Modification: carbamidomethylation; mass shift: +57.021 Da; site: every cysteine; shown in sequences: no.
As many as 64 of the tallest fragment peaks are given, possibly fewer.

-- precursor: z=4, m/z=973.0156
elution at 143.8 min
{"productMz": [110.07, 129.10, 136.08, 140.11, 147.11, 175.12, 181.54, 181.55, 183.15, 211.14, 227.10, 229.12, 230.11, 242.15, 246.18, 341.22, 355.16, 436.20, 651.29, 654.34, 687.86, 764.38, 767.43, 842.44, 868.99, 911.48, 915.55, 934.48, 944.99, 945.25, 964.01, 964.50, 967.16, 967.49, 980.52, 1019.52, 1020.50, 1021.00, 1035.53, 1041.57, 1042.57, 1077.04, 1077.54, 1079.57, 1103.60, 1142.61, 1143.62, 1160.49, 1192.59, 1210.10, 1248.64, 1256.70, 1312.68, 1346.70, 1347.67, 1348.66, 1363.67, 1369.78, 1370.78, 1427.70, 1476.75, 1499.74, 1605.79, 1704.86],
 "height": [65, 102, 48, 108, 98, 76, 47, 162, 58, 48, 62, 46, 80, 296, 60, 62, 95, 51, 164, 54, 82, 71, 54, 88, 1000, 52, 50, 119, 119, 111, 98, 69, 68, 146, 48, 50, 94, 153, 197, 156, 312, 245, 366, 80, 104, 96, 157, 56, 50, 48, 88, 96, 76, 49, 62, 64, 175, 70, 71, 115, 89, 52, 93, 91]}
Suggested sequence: IPEQSVLLLHACAHNPTGVDPRPEQWK(prop)EIATVVK
Confidence in the match: very low
Observed mass: 3888.033 Da
Ions assigned: 147.11 (y1), 246.18 (y2), 868.99 (y14^2+), 1103.60 (y19^2+), 211.14 (b2), 654.34 (b6), 767.43 (b7), 842.44 (b15^2+), 1019.52 (b19^2+), 1077.04 (b20^2+), 129.10 (y1-H2O), 183.15 (a2), 355.16 (internal PEQ), 110.07 (immonium H), 1077.54 (b20^2+ iso1)

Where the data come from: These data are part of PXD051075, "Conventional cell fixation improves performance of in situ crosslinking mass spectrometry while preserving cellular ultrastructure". Organisms in this study: Escherichia coli and Homo sapiens. The sample: strain: A549; material: cells; treatment: 4% formaldehyde fixation; dose: 1 mM labeling reagent; time: 30 min labeling; medium: Ham's F-12K with 10% FBS. The proteins underwent trypsin digestion. Fragment spectra were generated by HCD and measured on Orbitrap Eclipse.